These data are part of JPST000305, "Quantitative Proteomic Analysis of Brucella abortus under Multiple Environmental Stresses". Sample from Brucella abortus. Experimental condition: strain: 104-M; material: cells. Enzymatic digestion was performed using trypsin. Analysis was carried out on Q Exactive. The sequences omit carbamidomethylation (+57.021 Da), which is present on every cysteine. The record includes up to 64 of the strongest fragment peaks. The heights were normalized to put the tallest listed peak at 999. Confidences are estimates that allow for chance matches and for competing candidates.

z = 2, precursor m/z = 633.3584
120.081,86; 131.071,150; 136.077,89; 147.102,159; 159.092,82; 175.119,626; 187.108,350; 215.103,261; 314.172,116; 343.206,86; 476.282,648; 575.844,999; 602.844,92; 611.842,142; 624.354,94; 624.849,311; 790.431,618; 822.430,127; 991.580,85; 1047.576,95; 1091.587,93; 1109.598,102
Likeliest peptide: DVVILLDSITR, carrying a sodium ion in place of a proton (+21.982 Da) at an undetermined site
Confidence: moderate
Precursor neutral mass: 1264.702 Da
Annotated peaks:
175.119  y1
187.108  a2
215.103  b2
314.172  b3
476.282  y4
575.844  y10++
624.354  p-H2O++
624.849  p-NH3++
790.431  b7
822.430  y7-NH3
1091.587  b10